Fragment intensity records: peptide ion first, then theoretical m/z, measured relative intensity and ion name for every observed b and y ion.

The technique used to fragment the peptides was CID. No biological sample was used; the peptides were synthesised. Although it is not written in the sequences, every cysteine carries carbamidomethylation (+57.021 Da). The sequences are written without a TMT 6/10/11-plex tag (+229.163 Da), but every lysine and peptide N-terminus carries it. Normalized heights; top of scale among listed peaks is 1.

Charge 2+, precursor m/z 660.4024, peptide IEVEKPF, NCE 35
    263.139, 0.020 y2+
    343.254, 0.120 b1+
    472.297, 0.230 b2+
    529.337, 1.000 b5++
    571.365, 0.100 b3+
    577.863, 0.050 b6++
    620.397, 0.110 y3+
    700.408, 0.250 b4+
    749.440, 0.100 y4+
    848.508, 0.170 y5+
    977.551, 0.210 y6+
    1057.666, 0.030 b5+

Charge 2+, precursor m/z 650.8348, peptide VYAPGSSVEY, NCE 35
    311.124, 0.279 y2+
    329.239, 0.047 b1+
    410.192, 0.070 y3+
    492.302, 0.140 b2+
    497.224, 0.116 y4+
    563.339, 1.000 b3+
    584.256, 0.093 y5+
    641.278, 0.861 y6+
    717.413, 0.093 b5+
    738.330, 0.721 y7+
    804.445, 0.186 b6+
    809.368, 0.070 y8+
    891.477, 0.163 b7+
    972.431, 0.047 y9+
    990.546, 0.930 b8+
    1119.588, 0.116 b9+

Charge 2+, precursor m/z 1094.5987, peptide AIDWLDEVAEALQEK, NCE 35
    376.276, 0.565 y1+
    414.291, 0.065 b2+
    505.318, 0.152 y2+
    509.293, 0.022 y7++
    529.318, 0.696 b3+
    558.827, 0.022 y8++
    623.348, 0.022 y9++
    633.377, 0.130 y3+
    715.398, 0.304 b4+
    737.404, 0.022 y11++
    746.461, 0.174 y4+
    817.498, 0.283 y5+
    828.482, 0.174 b5+
    830.443, 0.522 y12++
    887.957, 0.022 y13++
    943.509, 1.000 b6+
    944.499, 0.261 y14++
    946.541, 0.196 y6+
    1017.578, 0.435 y7+
    1072.551, 0.696 b7+
    1116.646, 0.065 y8+
    1171.620, 0.196 b8+
    1242.657, 0.217 b9+
    1245.689, 0.587 y9+
    1360.716, 0.261 y10+
    1371.699, 0.217 b10+
    1442.736, 0.130 b11+
    1473.800, 0.152 y11+
    1555.821, 0.065 b12+
    1659.879, 0.348 y12+
    1683.879, 0.065 b13+
    1774.906, 0.043 y13+
    1812.922, 0.239 b14+
    1887.990, 0.022 y14+

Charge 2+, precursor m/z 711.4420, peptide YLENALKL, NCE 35
    393.234, 0.220 b1+
    394.266, 0.030 y5++
    489.360, 0.170 y2+
    506.318, 0.130 b2+
    515.329, 0.010 y7++
    602.444, 0.130 y3+
    635.360, 0.230 b3+
    645.895, 1.000 b7++
    673.481, 0.110 y4+
    749.403, 0.110 b4+
    787.524, 0.230 y5+
    820.440, 0.160 b5+
    916.567, 0.200 y6+
    933.524, 0.150 b6+
    1029.651, 0.260 y7+

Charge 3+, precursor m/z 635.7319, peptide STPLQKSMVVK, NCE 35
    188.642, 0.010 y1++
    317.202, 0.130 b1+
    376.276, 0.400 y1+
    418.250, 0.290 b2+
    475.344, 0.300 y2+
    515.303, 0.020 b3+
    557.355, 0.380 b6++
    574.413, 0.290 y3+
    575.375, 0.310 y6++
    600.871, 0.320 b7++
    628.387, 0.070 b4+
    639.404, 0.020 y7++
    666.391, 0.610 b8++
    695.946, 0.060 y8++
    705.453, 0.160 y4+
    715.926, 0.610 b9++
    744.473, 1.000 y9++
    756.445, 0.110 b5+
    765.460, 0.410 b10++
    792.485, 0.280 y5+
    794.997, 0.250 y10++
    1113.703, 0.090 b6+
    1149.743, 0.020 y6+
    1331.776, 0.040 b8+

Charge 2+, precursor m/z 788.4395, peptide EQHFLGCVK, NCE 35
    359.213, 0.270 b1+
    376.276, 0.460 y1+
    386.203, 0.020 b4++
    442.745, 0.010 b5++
    471.256, 0.030 b6++
    475.344, 0.190 y2+
    476.778, 0.020 y6++
    487.271, 0.380 b2+
    545.307, 0.050 y7++
    551.271, 0.040 b7++
    600.805, 0.180 b8++
    609.337, 0.020 y8++
    624.330, 0.470 b3+
    635.375, 0.210 y3+
    692.396, 1.000 y4+
    771.399, 0.780 b4+
    805.480, 0.680 y5+
    884.483, 0.500 b5+
    941.504, 0.150 b6+
    952.549, 0.700 y6+
    1089.608, 0.420 y7+
    1101.535, 0.130 b7+
    1200.603, 0.390 b8+
    1217.666, 0.200 y8+

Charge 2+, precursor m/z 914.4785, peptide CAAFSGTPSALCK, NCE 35
    376.276, 0.355 y1+
    390.201, 0.419 b1+
    461.238, 0.452 b2+
    532.275, 0.774 b3+
    536.306, 0.419 y2+
    648.845, 0.065 y10++
    649.390, 0.290 y3+
    679.344, 0.709 b4+
    684.363, 0.097 y11++
    719.882, 0.032 y12++
    720.428, 0.226 y4+
    766.376, 0.484 b5+
    807.460, 0.548 y5+
    823.397, 0.452 b6+
    904.512, 1.000 y6+
    924.445, 0.355 b7+
    1005.560, 0.194 y7+
    1062.582, 0.645 y8+
    1108.529, 0.161 b9+
    1149.614, 0.871 y9+
    1179.567, 0.194 b10+
    1292.651, 0.194 b11+
    1296.682, 0.581 y10+
    1367.719, 0.258 y11+
    1438.756, 0.194 y12+
    1452.681, 0.258 b12+

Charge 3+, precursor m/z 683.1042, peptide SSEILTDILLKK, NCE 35
    317.202, 0.020 b1+
    367.270, 0.040 y2++
    376.276, 0.130 y1+
    404.234, 0.020 b2+
    423.812, 0.080 y3++
    480.355, 0.080 y4++
    533.277, 0.100 b3+
    536.897, 1.000 y5++
    594.410, 0.040 y6++
    644.934, 0.050 y7++
    646.361, 0.120 b4+
    701.476, 0.040 y8++
    733.534, 0.110 y2+
    758.018, 0.110 y9++
    759.445, 0.090 b5+
    822.539, 0.050 y10++
    836.518, 0.120 b11++
    846.618, 0.130 y3+
    860.493, 0.030 b6+
    866.055, 0.040 y11++
    959.702, 0.070 y4+
    975.520, 0.370 b7+
    1072.786, 0.010 y5+
    1088.604, 0.050 b8+
    1187.813, 0.010 y6+
    1201.688, 0.030 b9+
    1288.860, 0.010 y7+
    1314.772, 0.020 b10+

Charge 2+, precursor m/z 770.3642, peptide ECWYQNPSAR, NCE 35
    246.156, 0.020 y2+
    333.188, 0.020 y3+
    359.213, 0.260 b1+
    430.241, 0.250 y4+
    519.243, 0.240 b2+
    544.284, 0.170 y5+
    591.261, 0.010 y9++
    672.342, 0.190 y6+
    705.323, 0.350 b3+
    835.406, 0.410 y7+
    868.386, 0.370 b4+
    996.445, 0.540 b5+
    1021.485, 0.370 y8+
    1110.488, 1.000 b6+
    1181.516, 0.650 y9+
    1207.540, 0.010 b7+
    1294.572, 0.100 b8+
    1365.609, 0.180 b9+

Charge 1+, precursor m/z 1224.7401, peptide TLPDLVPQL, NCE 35
    357.213, 0.010 y3+
    444.302, 0.080 b2+
    656.382, 0.420 b4+
    769.466, 0.470 b5+
    781.445, 0.030 y7+
    868.534, 1.000 b6+
    894.529, 0.010 y8+
    965.587, 0.010 b7+
    1093.646, 0.060 b8+

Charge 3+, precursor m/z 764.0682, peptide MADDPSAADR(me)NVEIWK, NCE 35
    361.211, 0.020 b1+
    376.276, 0.040 y1+
    432.248, 0.020 b2+
    547.275, 0.170 b3+
    562.355, 0.070 y2+
    594.359, 0.280 y7++
    637.306, 0.020 b10++
    651.872, 0.010 y8++
    662.302, 0.730 b4+
    675.439, 0.080 y3+
    722.909, 0.010 y10++
    743.862, 0.100 b12++
    804.482, 0.050 y4+
    808.383, 0.080 b13++
    814.952, 1.000 y12++
    864.925, 0.030 b14++
    872.465, 0.180 y13++
    903.550, 0.030 y5+
    917.424, 0.020 b7+
    929.978, 0.020 y14++
    957.964, 0.030 b15++
    965.497, 0.070 y15++
    988.461, 0.020 b8+
    1017.593, 0.040 y6+
    1103.488, 0.090 b9+

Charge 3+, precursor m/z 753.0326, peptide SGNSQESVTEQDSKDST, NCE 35
    322.124, 0.020 y3+
    488.267, 0.020 b3+
    505.254, 0.050 y7++
    575.299, 0.010 b4+
    620.299, 0.070 y9++
    669.833, 0.020 y10++
    679.382, 0.090 y4+
    703.357, 0.080 b5+
    713.349, 1.000 y11++
    766.414, 0.100 y5+
    832.400, 0.060 b6+
    881.441, 0.100 y6+
    919.432, 0.040 b7+
    968.487, 0.530 b14++
    1009.500, 0.050 y7+
    1018.500, 0.210 b8+
    1026.000, 0.250 b15++
    1119.548, 0.060 b9+
    1138.542, 0.020 y8+
    1239.590, 0.030 y9+
    1248.591, 0.040 b10+